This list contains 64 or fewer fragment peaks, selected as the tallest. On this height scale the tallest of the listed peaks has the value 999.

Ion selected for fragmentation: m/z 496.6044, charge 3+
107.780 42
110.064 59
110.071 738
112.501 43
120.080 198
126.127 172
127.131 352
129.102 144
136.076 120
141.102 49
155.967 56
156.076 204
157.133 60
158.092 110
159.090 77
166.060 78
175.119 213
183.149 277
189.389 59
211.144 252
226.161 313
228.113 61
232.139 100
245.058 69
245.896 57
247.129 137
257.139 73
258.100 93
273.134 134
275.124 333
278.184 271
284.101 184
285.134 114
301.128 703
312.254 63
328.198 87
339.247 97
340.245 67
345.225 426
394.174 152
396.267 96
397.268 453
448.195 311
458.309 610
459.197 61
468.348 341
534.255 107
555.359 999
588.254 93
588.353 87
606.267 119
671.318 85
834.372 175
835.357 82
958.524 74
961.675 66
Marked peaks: y1 +R 175.119, y2 +G 232.139, y3 +L 345.225, y4 +L 458.309, y5 +P 555.359, y5++ 278.184, b2 +YH 301.128, b3 +F 448.195, b5 +GT 606.267, b7 +LD 834.372, y1-NH3 158.092, y3-NH3 328.198, b5-H2O 588.254, a2 273.134, PL-CO internal 183.149, PL internal 211.144, HF-CO internal 257.139, HF internal 285.134, imm H 110.071, imm F 120.080, imm Y 136.076
Peptide candidates:
1. YHFGTLDVPLLGR	0.99
Modified residues: none
Elemental formula: C70H106N18O18
Monoisotopic mass: 1486.7932 Da
Mass error: -1.3 ppm
Matched intensity: 58%
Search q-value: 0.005
Protein: EF-hand domain-containing protein (KCV87_01120, A0AA45L7K1)
Location: 166-178
Measured neutral mass: 1486.791 Da
Termini: one end was not made by the enzyme
Order taken from the database: Y1-H2, G4-T5, L6-D7

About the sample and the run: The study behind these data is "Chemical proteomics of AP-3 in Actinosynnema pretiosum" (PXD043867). Sample species: Actinosynnema pretiosum. Conditions of this sample: strain: ATCC 31280; material: mycelium cell lysate; genotype: wild type; extract: photoaffinity probe pull-down, streptavidin enrichment; tmt mix: dead-YNE control probe (126) and QG-YNE AP-3 probe (127). Digestion enzyme: trypsin. Fragment spectra were generated by HCD and measured on Orbitrap Fusion Lumos.